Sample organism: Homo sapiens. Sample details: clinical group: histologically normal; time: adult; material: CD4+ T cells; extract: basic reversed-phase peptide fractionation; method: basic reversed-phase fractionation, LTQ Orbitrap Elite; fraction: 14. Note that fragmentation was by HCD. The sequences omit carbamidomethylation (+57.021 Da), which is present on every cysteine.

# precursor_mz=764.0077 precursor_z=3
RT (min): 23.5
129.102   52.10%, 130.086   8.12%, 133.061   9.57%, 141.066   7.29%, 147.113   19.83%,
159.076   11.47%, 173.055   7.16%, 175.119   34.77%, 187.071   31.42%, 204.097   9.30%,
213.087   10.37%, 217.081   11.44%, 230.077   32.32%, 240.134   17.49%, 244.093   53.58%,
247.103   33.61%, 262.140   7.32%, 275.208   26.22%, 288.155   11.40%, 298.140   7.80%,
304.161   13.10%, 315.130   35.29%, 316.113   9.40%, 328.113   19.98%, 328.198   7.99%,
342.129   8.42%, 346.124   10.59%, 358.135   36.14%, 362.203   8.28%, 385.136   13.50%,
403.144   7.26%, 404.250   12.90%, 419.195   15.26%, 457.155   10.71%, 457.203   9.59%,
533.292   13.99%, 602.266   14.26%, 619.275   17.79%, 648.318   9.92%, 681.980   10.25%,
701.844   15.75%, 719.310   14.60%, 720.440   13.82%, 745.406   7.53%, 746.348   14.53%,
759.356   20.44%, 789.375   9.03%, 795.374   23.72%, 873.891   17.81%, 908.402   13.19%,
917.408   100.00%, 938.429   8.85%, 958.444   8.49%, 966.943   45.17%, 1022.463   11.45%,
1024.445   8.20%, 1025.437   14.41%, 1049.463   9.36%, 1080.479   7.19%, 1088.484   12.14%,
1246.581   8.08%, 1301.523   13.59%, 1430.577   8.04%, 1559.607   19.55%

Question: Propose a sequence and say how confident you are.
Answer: [+43.0058]-ADQVSNDDRPEGSVEDEEKK - 99%

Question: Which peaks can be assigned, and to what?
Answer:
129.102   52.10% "y1-H2O", 130.086   8.12% "y1-NH3", 133.061   9.57% "?", 141.066   7.29% "?", 147.113   19.83% "y1",
159.076   11.47% "?", 173.055   7.16% "?", 175.119   34.77% "?", 187.071   31.42% "?", 204.097   9.30% "?",
213.087   10.37% "?", 217.081   11.44% "?", 230.077   32.32% "b2", 240.134   17.49% "?", 244.093   53.58% "?",
247.103   33.61% "?", 262.140   7.32% "?", 275.208   26.22% "y2", 288.155   11.40% "?", 298.140   7.80% "?",
304.161   13.10% "?", 315.130   35.29% "?", 316.113   9.40% "?", 328.113   19.98% "?", 328.198   7.99% "?",
342.129   8.42% "?", 346.124   10.59% "?", 358.135   36.14% "b3", 362.203   8.28% "?", 385.136   13.50% "?",
403.144   7.26% "?", 404.250   12.90% "y3", 419.195   15.26% "?", 457.155   10.71% "?", 457.203   9.59% "b4",
533.292   13.99% "y4", 602.266   14.26% "?", 619.275   17.79% "?", 648.318   9.92% "y5", 681.980   10.25% "?",
701.844   15.75% "y12²⁺", 719.310   14.60% "?", 720.440   13.82% "?", 745.406   7.53% "?", 746.348   14.53% "?",
759.356   20.44% "y13²⁺", 789.375   9.03% "?", 795.374   23.72% "?", 873.891   17.81% "y15²⁺", 908.402   13.19% "y16-H2O²⁺",
917.408   100.00% "y16²⁺", 938.429   8.85% "?", 958.444   8.49% "?", 966.943   45.17% "y17²⁺", 1022.463   11.45% "y18-NH3²⁺",
1024.445   8.20% "?", 1025.437   14.41% "?", 1049.463   9.36% "?", 1080.479   7.19% "?", 1088.484   12.14% "y19²⁺",
1246.581   8.08% "y11", 1301.523   13.59% "?", 1430.577   8.04% "?", 1559.607   19.55% "?"